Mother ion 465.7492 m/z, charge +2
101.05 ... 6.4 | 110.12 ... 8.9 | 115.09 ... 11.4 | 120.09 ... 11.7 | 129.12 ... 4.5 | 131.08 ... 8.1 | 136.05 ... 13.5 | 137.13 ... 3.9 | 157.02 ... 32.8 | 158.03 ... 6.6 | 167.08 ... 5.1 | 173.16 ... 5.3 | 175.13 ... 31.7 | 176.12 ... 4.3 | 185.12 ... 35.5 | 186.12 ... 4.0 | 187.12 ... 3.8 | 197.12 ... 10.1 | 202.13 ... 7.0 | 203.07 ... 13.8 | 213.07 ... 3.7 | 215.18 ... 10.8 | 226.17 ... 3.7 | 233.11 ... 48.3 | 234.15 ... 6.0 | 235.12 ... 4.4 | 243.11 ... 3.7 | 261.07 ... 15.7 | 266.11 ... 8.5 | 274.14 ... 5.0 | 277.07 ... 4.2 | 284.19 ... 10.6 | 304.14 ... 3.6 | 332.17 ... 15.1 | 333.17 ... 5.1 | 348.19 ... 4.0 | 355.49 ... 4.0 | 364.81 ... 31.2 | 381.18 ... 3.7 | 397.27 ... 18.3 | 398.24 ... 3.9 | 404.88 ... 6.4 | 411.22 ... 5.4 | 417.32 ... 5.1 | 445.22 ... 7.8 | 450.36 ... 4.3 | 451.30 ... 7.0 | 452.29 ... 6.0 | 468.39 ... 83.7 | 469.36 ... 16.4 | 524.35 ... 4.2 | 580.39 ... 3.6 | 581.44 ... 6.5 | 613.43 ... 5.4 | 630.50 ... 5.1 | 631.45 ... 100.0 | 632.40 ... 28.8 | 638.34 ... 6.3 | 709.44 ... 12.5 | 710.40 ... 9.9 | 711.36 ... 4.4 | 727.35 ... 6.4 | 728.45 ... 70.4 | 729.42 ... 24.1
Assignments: 185.12 y1, 284.19 y2, 397.27 y3, 468.39 y4, 631.45 y5, 728.45 y6, 364.81 y6++, 203.07 b2, 167.08 y1-H2O, 266.11 y2-H2O, 451.30 y4-NH3, 445.22 b4-H2O, 175.13 a2, 136.05 imm Y, 398.24 y3 isotope, 469.36 y4 isotope, 632.40 y5 isotope, 729.42 y6 isotope
Top candidate: SDPYALVR(+10.01), high
Calculated mass: 929.4846 Da; Error: -0.8 ppm; Share of listed intensity explained: 59%; Protein: Extended synaptotagmin-1 (ESYT1, Q9BSJ8); Taxon: Homo sapiens; Observed mass: 929.484 Da

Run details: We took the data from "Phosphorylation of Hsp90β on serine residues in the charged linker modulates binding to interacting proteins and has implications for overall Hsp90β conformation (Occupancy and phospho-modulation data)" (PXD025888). Sampled organism(s): Homo sapiens. The instrument was Orbitrap Fusion. Fragment m/z values are accurate only to about 0.5.